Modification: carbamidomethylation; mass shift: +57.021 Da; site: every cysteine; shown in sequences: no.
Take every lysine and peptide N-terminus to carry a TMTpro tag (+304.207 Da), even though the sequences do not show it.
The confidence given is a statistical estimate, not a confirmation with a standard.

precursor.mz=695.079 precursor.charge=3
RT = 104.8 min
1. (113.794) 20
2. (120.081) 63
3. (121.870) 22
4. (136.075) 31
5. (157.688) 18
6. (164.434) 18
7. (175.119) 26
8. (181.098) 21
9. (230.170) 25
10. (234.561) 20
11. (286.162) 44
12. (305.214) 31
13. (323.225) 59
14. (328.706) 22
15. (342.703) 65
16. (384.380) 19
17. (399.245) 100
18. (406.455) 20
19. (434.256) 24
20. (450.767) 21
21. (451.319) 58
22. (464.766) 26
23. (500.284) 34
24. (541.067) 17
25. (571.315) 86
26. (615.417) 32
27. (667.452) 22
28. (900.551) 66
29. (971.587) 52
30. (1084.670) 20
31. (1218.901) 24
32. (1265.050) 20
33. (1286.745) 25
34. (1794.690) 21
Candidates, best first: {"EHLLMALAGIDTLLIR": "near certain, 99%"}
Mods: only the fixed ones
Monoisotopic mass: 2082.2196 Da
Explained intensity: 54%
Bonds covered: 10 of 15
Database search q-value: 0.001
Protein: Basement membrane-specific heparan sulfate proteoglycan core protein (HSPG2, P98160)
Location: 1075-1090
Order taken from the database: G9-D11, T12-I15
Labelled peaks: 175.119 y(1), 286.162 b(2)^2+, 305.214 cleaved tag, 342.703 b(3)^2+, 399.245 b(4)^2+, 434.256 b(1), 464.766 b(5)^2+, 500.284 b(6)^2+, 571.315 b(2), 615.417 y(5), 900.551 y(8), 971.587 y(9), 1084.670 y(10), 1286.745 y(12)

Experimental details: organism=Homo sapiens. enzyme=trypsin. The instrument in this experiment was Orbitrap Exploris 480; ions were fragmented by HCD.